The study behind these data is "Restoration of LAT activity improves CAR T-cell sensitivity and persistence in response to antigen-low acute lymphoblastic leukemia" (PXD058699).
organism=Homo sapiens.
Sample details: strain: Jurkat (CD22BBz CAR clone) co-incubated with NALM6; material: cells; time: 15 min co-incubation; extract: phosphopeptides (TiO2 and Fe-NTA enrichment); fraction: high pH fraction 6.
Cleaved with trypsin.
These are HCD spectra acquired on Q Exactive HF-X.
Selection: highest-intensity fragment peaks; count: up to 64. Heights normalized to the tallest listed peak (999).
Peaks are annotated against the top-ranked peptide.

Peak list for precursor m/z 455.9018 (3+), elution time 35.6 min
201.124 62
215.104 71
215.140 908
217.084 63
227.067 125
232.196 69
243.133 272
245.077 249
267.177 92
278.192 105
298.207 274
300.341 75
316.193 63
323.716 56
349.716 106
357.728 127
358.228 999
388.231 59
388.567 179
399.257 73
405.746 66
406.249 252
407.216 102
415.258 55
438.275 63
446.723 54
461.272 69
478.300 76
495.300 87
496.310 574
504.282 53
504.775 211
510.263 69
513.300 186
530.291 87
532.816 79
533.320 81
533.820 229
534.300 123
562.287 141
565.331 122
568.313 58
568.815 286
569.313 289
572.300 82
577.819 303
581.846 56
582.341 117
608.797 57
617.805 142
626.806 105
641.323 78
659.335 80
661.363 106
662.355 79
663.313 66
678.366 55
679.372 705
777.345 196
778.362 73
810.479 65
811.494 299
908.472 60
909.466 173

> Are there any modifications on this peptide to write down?
Yes, the following: a SILAC label on K5, phosphorylation on S7 and a SILAC label on K11.

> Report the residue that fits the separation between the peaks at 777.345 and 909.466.
With a residue mass of 132.120, lysine (K) with a SILAC label matches the gap of 132.121.

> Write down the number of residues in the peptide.
11 residues long.

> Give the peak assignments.
y2 +FK[Label:2H(4)]	298.21
y3 +T	399.26
y4 +P	496.31
y5 +S[Phospho]	663.31
y6 +N	777.35
y7 +K[Label:2H(4)]	909.47
y8^2+ +V	504.78
y9^2+ +D	562.29
y10^2+ +E	626.81
b2 +LE	243.13
y4-H2O	478.30
y5-H3PO4	565.33
y6-H3PO4	679.37
y7-H3PO4	811.49
y7-H3PO4^2+	406.25
y7-NH3^2+	446.72
y9-H3PO4^2+	513.30
y10-H3PO4^2+	577.82
y10-H2O^2+	617.81
a2	215.14
int(DV)	215.10
int(ED-CO)	217.08
int(ED-H2O)	227.07
int(VK[Label:2H(4)])	232.20
int(ED)	245.08

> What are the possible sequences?
#1 LEDVK[Label:2H(4)]NS[Phospho]PTFK[Label:2H(4)]	99%